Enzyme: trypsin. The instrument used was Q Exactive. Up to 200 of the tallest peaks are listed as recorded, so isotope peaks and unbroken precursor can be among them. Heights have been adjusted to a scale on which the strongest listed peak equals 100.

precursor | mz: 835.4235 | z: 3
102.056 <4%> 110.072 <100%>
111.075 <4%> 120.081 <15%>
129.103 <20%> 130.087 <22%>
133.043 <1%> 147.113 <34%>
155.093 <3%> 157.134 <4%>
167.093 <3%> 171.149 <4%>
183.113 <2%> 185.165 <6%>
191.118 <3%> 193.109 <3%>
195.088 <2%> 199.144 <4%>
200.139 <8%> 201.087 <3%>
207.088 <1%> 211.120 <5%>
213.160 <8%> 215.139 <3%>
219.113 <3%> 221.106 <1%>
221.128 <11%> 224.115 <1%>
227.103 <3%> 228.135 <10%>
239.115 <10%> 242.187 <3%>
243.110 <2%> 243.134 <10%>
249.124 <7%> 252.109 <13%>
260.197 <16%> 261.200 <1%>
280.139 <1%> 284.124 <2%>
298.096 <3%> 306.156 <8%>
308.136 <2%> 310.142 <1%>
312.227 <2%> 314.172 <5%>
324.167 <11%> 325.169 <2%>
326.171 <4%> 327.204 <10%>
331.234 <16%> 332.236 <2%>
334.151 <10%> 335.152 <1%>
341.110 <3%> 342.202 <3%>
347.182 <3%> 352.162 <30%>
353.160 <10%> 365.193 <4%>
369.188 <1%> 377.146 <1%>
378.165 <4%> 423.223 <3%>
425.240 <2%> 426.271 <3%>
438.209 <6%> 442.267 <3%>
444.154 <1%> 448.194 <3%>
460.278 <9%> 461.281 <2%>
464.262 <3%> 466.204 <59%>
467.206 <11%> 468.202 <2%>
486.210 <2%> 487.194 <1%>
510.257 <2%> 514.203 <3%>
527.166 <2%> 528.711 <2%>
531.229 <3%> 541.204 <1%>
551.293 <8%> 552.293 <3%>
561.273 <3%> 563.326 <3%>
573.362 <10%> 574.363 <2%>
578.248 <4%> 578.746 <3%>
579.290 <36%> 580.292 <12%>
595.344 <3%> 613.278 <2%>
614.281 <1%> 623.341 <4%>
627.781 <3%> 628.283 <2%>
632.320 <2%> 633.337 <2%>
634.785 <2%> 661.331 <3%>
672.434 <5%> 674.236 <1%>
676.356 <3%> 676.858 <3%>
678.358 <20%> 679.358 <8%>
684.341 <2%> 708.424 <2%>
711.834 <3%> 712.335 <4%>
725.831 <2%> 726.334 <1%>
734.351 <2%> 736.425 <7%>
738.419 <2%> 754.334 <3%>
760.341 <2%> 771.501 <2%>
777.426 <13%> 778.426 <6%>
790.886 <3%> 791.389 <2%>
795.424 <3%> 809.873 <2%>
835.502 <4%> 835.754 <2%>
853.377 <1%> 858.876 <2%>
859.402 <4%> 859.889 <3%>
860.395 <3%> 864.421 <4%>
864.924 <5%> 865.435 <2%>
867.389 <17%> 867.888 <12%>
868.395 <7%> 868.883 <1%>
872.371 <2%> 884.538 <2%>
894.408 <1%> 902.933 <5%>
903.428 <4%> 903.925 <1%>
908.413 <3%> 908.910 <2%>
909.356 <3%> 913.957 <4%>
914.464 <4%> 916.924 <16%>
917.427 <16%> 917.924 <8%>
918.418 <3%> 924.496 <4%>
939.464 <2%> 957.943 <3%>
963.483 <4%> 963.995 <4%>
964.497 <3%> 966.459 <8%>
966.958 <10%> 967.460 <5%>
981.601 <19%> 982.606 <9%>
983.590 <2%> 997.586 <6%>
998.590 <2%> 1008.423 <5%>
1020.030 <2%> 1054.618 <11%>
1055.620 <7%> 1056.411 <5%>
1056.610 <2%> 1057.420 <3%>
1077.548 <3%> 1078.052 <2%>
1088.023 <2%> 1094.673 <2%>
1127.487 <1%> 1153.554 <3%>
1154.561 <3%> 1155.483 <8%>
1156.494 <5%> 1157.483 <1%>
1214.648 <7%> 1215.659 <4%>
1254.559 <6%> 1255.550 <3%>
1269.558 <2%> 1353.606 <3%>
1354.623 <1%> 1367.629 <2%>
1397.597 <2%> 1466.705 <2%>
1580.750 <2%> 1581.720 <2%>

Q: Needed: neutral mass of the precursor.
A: 2503.249 Da, the result of (m/z minus 1.00728) times 3.

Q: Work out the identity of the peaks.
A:
102.06	imm E
110.07	imm H
111.08	imm H isotope
120.08	imm F
129.10	y1-H2O
130.09	y1-NH3
133.04	imm C(cam)
147.11	y1
171.15	internal-VV-CO
185.17	internal-IV-CO
199.14	internal-VV
200.14	internal-NI-CO
201.09	internal-EA
211.12	internal-TH-CO
213.16	internal-IV
215.14	internal-LE-CO
224.12	internal-HN-CO
227.10	internal-PE
228.14	internal-NI
239.12	internal-TH
242.19	y2-H2O
243.13	internal-LE
252.11	internal-HN
260.20	y2
261.20	y2 isotope
284.12	internal-GPE
298.10	internal-HC(+57.02)
312.23	internal-IVV
314.17	internal-LEA
324.17	a3
325.17	a3 isotope
326.17	internal-PEV
327.20	internal-NIV
331.23	y3
332.24	y3 isotope
334.15	b3-H2O
335.15	b3-H2O isotope
342.20	internal-VLE
352.16	b3
353.16	internal-THN
365.19	internal-HNI
377.15	internal-FGGD
425.24	internal-PEVV
426.27	internal-NIVV
438.21	a4
442.27	y4-H2O
444.15	internal-C(+57.02)GPE
448.19	b4-H2O
460.28	y4
461.28	y4 isotope
464.26	internal-HNIV
466.20	b4
467.21	b4 isotope
551.29	a5
552.29	a5 isotope
561.27	b5-H2O
573.36	y5
574.36	y5 isotope
579.29	b5
580.29	b5 isotope
661.33	b6-NH3
672.43	y6
676.36	y12++
676.86	y12++ isotope
678.36	b6
679.36	b6 isotope
725.83	b13++
726.33	b13++ isotope
754.33	b14++
771.50	y7
777.43	b7
778.43	b7 isotope
790.89	y15++
791.39	y15++ isotope
858.88	b16-NH3++
864.42	y16++
864.92	y16++ isotope
867.39	b16++
867.89	b16++ isotope
868.40	b16++ 2nd isotope
908.41	b17-NH3++
908.91	b17-NH3++ isotope
913.96	y17++
914.46	y17++ isotope
916.92	b17++
917.43	b17++ isotope
917.92	b17++ 2nd isotope
918.42	b17++ 3rd isotope
924.50	b8
957.94	b18-NH3++
966.46	b18++
966.96	b18++ isotope
967.46	b18++ 2nd isotope
997.59	y9
998.59	y9 isotope
1020.03	y19++
1054.62	y10
1055.62	y10 isotope
1153.55	b11
1154.56	b11 isotope
1214.65	y11
1215.66	y11 isotope

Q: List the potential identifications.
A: (+42.01)-ATHNIVVFGGDHC(+57.02)GPEVVLEAIK
Chance of being right: 0.99
Competing matches: none found

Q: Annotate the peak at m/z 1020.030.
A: The ion y19++ gives the peak at m/z 1020.030; it corresponds to the last 19 residues (IVVFGGDHCGPEVVLEAIK), charge 2+.

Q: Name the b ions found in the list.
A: b3, b4, b5, b6, b7, b8, b11, b13, b14, b16, b17 and b18.